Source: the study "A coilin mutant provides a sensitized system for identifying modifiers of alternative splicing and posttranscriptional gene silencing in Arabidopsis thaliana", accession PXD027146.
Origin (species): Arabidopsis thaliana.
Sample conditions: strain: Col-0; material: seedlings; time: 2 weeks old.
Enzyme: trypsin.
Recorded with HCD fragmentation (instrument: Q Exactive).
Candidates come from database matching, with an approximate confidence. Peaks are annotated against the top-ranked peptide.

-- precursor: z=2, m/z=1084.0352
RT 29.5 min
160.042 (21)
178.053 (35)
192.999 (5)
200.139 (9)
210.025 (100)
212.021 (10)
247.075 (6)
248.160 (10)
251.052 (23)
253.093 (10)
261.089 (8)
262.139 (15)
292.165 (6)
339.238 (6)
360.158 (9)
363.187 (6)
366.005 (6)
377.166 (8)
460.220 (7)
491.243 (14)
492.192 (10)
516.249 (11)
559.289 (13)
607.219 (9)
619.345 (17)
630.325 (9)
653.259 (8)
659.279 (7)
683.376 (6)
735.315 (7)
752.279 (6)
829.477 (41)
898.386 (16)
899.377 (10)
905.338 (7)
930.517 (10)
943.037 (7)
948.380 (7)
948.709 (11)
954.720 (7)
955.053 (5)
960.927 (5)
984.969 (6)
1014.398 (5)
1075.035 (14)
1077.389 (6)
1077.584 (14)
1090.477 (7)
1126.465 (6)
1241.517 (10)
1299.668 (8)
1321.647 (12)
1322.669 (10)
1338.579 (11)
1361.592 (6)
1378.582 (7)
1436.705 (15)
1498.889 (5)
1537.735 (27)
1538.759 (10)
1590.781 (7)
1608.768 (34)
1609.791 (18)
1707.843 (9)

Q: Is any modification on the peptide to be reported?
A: The answer is no.

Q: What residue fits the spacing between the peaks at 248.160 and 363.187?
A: Subtraction gives 115.027, which matches the residue mass of aspartate (D) (115.027).

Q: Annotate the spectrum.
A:
- y2+ +TK, 248.160
- y3+ +D, 363.187
- y4+ +Q, 491.243
- y5+ +K, 619.345
- y7+ +PI, 829.477
- y8+ +T, 930.517
- y9+ +F, 1077.584
- y11+ +ED, 1321.647
- y12+ +D, 1436.705
- y13+ +T, 1537.735
- y14+ +A, 1608.768
- y15+ +V, 1707.843
- b2+ +AK, 200.139
- b4+ +ME, 460.220
- b5+ +V, 559.289
- b6+ +A, 630.325
- b10+, 1090.477
- b12+ +FT, 1338.579
- y14-H2O+, 1590.781
- precursor-H2O++, 1075.035
- internal PIK, 339.238
- internal MEV, 360.158

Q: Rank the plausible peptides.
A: AKMEVATDEDFTPIKQDTK
How sure: 99%